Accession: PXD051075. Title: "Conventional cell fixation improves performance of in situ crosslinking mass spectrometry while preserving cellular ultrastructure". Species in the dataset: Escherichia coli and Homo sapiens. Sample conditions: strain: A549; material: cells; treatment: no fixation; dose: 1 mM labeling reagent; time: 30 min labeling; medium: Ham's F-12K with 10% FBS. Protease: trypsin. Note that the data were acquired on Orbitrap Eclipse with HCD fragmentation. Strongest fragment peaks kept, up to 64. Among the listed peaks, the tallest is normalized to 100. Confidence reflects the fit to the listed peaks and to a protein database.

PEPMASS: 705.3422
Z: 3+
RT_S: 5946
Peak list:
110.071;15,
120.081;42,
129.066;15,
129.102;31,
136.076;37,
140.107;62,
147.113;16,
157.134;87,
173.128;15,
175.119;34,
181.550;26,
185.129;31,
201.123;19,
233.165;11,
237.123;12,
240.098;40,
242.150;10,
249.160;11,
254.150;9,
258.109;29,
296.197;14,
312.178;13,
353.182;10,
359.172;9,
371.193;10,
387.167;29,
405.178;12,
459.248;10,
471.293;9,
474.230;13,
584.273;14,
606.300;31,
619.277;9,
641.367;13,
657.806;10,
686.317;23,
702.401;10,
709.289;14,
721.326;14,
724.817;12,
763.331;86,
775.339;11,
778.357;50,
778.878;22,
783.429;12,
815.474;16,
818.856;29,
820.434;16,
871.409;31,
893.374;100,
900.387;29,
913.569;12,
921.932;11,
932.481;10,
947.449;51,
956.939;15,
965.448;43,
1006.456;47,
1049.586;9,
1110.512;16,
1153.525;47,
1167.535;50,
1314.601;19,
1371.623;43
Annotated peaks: 157.13 a2; 763.33 y6; 947.45 y7; 1167.54 y9; 1371.62 y11; 965.45 y16^2+; 120.08 immonium F; 136.08 immonium Y; 175.12 y1; 185.13 b2; 871.41 y14^2+; 686.32 y11^2+; 201.12 LS internal; 1314.60 y10; 1110.51 y8; 956.94 y16-NH3^2+; 110.07 immonium H; 173.13 LS-CO internal; 584.27 y9^2+; 312.18 y2; 474.23 y7^2+; 921.93 y15^2+; 657.81 y10^2+; 353.18 GEK(+56.03)-H2O internal; 459.25 y3; 371.19 GEK(+56.03) internal; 242.15 K(+56.03)G internal; 254.15 b3-H2O; 619.28 y4
Sequence: ALSTGEK(+56.03)GFGYK(+56.03)GSC(+57.02)FHR (confidence 90%)
Elemental formula: C94H140N26O28S | Monoisotopic mass: 2113.0051 Da | Mass error: -0.2 ppm | Bond coverage: 13 of 17 | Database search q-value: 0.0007 | Neutral mass: 2113.005 Da